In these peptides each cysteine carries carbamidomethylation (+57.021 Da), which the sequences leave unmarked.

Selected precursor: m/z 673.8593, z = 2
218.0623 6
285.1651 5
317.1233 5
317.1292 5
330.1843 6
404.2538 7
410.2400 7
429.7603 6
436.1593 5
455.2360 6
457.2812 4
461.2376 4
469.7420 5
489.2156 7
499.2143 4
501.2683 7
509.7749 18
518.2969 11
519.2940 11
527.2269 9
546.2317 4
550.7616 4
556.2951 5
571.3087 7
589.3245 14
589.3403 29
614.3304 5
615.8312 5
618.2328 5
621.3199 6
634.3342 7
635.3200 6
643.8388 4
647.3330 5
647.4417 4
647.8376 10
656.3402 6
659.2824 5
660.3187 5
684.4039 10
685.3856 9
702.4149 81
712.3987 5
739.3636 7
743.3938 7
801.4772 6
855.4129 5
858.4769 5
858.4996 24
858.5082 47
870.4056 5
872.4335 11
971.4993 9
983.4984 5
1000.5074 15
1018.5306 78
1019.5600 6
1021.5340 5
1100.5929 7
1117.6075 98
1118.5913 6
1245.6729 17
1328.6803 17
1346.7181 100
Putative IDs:
#1 TQVCGVLANKEK (0.99)
Modifications: only the fixed ones
Chemical formula: C56H99N17O19S
Calculated monoisotopic mass: 1345.7024 Da
Mass error: +1.2 ppm
Cleavages seen: 9 of 11
Precursor neutral mass: 1345.704 Da
Order not shown by the fragments: K10-K12
Peak labels: {"internal-CG": 218.0623, "internal-VCG": 317.1292, "y3": 404.2538, "y8^2": 429.7603, "b4": 489.2156, "y4-NH3": 501.2683, "y9^2": 509.7749, "y4": 518.2969, "b5": 546.2317, "y5-H2O": 571.3087, "y5": 589.3245, "y11-H2O^2": 614.3304, "y6-H2O": 684.4039, "y6-NH3": 685.3856, "y6": 702.4149, "y7": 801.4772, "y8": 858.5082, "y9-H2O": 1000.5074, "y9": 1018.5306, "y10-NH3": 1100.5929, "y10": 1117.6075, "y11": 1245.6729, "p": 1346.7181}

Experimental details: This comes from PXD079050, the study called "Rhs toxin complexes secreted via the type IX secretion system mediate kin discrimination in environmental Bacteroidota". The material is from Chryseobacterium nematophagum. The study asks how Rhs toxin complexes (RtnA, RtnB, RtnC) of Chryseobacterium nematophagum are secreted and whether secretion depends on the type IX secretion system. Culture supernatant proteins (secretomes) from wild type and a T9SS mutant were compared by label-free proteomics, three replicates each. Experimental condition: material: culture supernatant (secreted proteins); genotype: wild type; time: overnight culture; extract: TCA precipitation. The digest was prepared with trypsin. The instrument in this experiment was timsTOF HT.